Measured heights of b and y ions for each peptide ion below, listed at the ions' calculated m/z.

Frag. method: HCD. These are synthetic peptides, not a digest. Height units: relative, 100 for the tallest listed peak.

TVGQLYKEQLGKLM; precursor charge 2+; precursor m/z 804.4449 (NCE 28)
150.058 <2> y1
201.123 <38> b2
258.145 <6> b3
263.142 <13> y2
386.203 <18> b4
391.237 <12> y3
448.259 <20> y4
499.287 <15> b5
561.343 <7> y5
580.819 <2> b10++
609.330 <2> b11++
611.847 <3> y10++
662.351 <10> b6
673.377 <22> b12++
675.876 <4> y11++
689.401 <4> y6
704.387 <56> y12++
729.919 <100> b13++
753.921 <7> y13++
790.446 <3> b7
818.444 <8> y7
919.488 <7> b8
946.539 <13> y8
1047.547 <12> b9
1109.602 <24> y9
1160.631 <23> b10
1217.652 <15> b11
1222.686 <14> y10
1345.747 <6> b12
1350.745 <1> y11
1407.766 <16> y12

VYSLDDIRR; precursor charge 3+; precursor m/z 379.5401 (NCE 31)
166.114 <1> y2++
175.119 <37> y1
222.656 <67> y3++
263.139 <4> b2
280.169 <41> y4++
331.220 <2> y2
337.683 <9> y5++
394.225 <16> y6++
437.741 <100> y7++
444.304 <9> y3
519.272 <59> y8++
559.331 <6> y4
674.358 <7> y5
787.442 <2> y6
874.474 <2> y7

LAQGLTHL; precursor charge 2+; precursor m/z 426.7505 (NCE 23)
132.102 <3> y1
185.128 <72> b2
242.150 <3> y4++
269.161 <17> y2
313.187 <20> b3
334.690 <56> y6++
361.203 <4> b7++
370.208 <40> y3
483.293 <11> y4
540.314 <100> y5
668.373 <80> y6
721.399 <2> b7
739.410 <73> y7

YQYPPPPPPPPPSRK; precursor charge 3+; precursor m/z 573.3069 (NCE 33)
147.113 <11> y1
292.129 <89> b2
292.679 <5> y5++
341.206 <21> y6++
389.732 <41> y7++
438.259 <56> y8++
455.193 <18> b3
486.785 <64> y9++
487.299 <30> y4
535.311 <62> y10++
552.245 <49> b4
583.838 <47> y11++
584.352 <59> y5
632.364 <34> y12++
649.298 <83> b5
681.404 <78> y6
713.896 <2> y13++
746.351 <40> b6
778.457 <100> y7
843.404 <7> b7
875.510 <75> y8
972.562 <27> y9
1069.615 <18> y10
1166.668 <14> y11

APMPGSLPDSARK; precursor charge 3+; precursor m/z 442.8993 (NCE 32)
147.113 <2> y1
169.097 <30> b2
231.145 <6> y4++
300.138 <4> b3
337.185 <60> y6++
374.251 <4> y3
393.727 <3> y7++
437.243 <1> y8++
454.212 <2> b5
461.283 <35> y4
465.754 <5> y9++
514.280 <55> y10++
541.244 <6> b6
576.310 <31> y5
579.800 <8> y11++
654.328 <3> b7
673.363 <100> y6
786.447 <5> y7
873.479 <8> y8
930.500 <17> y9
1027.553 <7> y10

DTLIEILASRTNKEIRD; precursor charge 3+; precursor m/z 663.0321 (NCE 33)
134.045 <12> y1
217.082 <25> b2
330.166 <36> b3
403.230 <9> y3
443.250 <4> b4
559.799 <8> y9++
572.293 <6> b5
595.318 <21> y10++
651.860 <39> y11++
708.402 <40> y12++
772.923 <100> y13++
829.465 <55> y14++
886.007 <28> y15++

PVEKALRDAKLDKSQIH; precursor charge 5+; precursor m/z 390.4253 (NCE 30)
156.077 <100> y1
197.128 <29> b2
242.629 <4> y4++
269.161 <19> y2
303.843 <2> b8+++
306.677 <16> y5++
323.522 <3> y8+++
326.171 <10> b3
347.201 <44> y9+++
364.190 <23> y6++
370.221 <5> b10+++
397.219 <7> y3
397.748 <3> b7++
420.732 <46> y7++
446.258 <7> b12+++
454.266 <4> b4
455.261 <57> b8++
475.272 <14> y12+++
484.251 <34> y4
484.780 <11> y8++
490.780 <4> b9++
498.951 <16> y13+++
520.298 <8> y9++
541.649 <14> y14+++
554.827 <4> b10++
584.664 <18> y15+++
612.346 <13> y5
727.373 <14> y6
747.923 <3> y13++
840.457 <4> y7